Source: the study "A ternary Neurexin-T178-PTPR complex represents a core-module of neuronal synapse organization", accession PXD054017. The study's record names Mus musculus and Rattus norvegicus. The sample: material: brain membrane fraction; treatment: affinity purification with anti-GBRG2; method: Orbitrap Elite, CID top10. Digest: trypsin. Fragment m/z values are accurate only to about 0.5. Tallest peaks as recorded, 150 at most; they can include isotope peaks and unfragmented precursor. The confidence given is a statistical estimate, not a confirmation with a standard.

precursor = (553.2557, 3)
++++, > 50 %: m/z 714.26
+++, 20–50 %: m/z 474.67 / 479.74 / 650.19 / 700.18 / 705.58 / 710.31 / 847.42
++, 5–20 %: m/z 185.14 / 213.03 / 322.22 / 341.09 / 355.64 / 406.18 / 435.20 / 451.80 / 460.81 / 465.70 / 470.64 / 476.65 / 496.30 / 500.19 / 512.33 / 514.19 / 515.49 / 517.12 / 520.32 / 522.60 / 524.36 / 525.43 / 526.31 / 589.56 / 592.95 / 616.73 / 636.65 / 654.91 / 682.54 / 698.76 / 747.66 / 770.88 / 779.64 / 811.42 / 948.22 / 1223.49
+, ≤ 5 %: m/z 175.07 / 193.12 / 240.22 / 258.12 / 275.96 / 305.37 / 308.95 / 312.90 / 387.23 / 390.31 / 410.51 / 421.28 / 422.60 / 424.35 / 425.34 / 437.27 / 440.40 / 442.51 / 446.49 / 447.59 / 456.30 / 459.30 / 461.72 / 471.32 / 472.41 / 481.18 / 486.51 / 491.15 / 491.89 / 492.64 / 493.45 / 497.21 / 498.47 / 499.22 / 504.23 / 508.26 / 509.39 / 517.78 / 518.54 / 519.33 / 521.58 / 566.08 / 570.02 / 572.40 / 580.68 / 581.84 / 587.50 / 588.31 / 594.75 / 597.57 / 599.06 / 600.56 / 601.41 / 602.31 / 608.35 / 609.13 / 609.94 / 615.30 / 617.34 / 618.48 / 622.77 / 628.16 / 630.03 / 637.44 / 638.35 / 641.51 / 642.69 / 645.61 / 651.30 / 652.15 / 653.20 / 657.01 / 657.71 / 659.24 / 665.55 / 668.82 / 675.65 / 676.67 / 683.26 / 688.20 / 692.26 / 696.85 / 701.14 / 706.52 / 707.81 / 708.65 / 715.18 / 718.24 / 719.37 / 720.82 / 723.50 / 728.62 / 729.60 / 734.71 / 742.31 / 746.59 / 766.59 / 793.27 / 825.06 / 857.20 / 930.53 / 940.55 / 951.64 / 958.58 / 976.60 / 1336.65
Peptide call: VLQDDEFTC[+57.0215]DLFR
Probability correct: 0.99
Calculated mass: 1656.7454 Da
Precursor error: -0.1 ppm
Intensity explained: 43%
Bonds covered: 7 of 12
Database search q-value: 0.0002
Observed mass: 1656.745 Da
Residues the ladder does not order: V1-D4, D5-E6, C9-D10
What each peak is:
- y1, 175.07
- y2, 322.22
- y5(2+), 355.64
- y6(2+), 406.18
- y3, 435.20
- b4, 456.30
- b8-H2O(2+), 465.70
- y7-H2O(2+), 470.64
- b8(2+), 474.67
- y7(2+), 479.74
- y10-H2O(2+), 650.19
- b6, 700.18
- b6 iso1, 701.14
- y5, 710.31
- y11-H2O(2+), 714.26
- y12-H2O(2+), 770.88
- y6, 811.42
- b7, 847.42
- b10, 1223.49
- b11, 1336.65